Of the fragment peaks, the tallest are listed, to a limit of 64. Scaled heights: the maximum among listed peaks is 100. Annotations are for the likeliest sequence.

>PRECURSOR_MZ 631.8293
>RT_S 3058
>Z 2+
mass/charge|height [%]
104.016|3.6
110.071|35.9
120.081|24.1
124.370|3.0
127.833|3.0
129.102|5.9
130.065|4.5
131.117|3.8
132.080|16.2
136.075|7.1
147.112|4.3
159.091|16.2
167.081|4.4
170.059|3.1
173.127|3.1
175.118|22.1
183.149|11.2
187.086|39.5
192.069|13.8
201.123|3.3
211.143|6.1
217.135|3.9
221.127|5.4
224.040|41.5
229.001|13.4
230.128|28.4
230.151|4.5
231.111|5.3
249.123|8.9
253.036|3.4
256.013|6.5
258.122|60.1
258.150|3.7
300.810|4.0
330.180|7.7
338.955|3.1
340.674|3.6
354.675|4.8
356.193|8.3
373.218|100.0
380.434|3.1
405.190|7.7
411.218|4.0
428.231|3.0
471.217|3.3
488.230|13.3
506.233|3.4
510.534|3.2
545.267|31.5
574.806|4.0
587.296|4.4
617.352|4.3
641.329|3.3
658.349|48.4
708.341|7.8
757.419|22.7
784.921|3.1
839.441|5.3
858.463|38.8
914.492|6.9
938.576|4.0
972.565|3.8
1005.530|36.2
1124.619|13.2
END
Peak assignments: {"y1 +R": 175.118, "y3 +PT": 373.218, "y5 +GD": 545.267, "y6 +L": 658.349, "y7 +V": 757.419, "y8 +T": 858.463, "y9 +F": 1005.530, "b2 +AW": 258.122, "b3 +F": 405.190, "b4 +T": 506.233, "y3-17": 356.193, "y4-17": 471.217, "y6-17": 641.329, "b4-18": 488.230, "b5-18": 587.296, "a2": 230.128, "internal TV-28": 173.127, "internal TV": 201.123, "internal FT-28": 221.127, "internal FT-18": 231.111, "internal FT": 249.123, "imm F": 120.081, "imm W": 159.091}
Candidates, best first: {"AWFTVLGDPTR": "high"}
Modified residues: none | Chemical formula: C59H87N15O16 | Precursor error: -1.2 ppm | Share of listed intensity explained: 60% | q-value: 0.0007

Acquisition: Peptides were generated by digestion with trypsin. Acquired on Q Exactive HF.